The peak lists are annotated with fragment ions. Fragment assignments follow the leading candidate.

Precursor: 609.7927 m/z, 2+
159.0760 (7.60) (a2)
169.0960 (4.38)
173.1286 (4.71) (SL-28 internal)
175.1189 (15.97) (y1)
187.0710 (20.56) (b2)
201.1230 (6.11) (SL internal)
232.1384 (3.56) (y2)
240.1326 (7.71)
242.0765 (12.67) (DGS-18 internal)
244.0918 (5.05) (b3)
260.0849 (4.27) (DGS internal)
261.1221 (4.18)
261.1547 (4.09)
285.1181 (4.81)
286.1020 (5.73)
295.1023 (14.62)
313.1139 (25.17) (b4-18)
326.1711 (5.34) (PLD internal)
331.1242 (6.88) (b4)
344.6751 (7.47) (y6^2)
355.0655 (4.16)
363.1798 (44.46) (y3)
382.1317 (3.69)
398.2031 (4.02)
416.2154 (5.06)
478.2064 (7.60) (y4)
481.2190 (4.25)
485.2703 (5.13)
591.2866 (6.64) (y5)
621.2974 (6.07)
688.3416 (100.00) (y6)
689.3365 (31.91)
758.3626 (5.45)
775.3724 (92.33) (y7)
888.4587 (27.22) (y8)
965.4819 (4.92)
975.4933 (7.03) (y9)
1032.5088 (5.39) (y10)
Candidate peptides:
1) ADGSLSPLDMGR - secure
Molecular formula: C49H83N15O19S
Precursor error: -0.2 ppm
Share of listed intensity explained: 78%
Cleavages seen: 10 of 11
Order taken from the database: A1-D2

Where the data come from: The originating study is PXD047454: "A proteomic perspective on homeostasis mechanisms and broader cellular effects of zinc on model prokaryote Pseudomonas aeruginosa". Sample: Pseudomonas aeruginosa PAO1. Sample details: material: cells; medium: M9 minimal medium; time: 16 h (mid-log phase). Protein digestion was performed with trypsin. These spectra were measured on Q Exactive.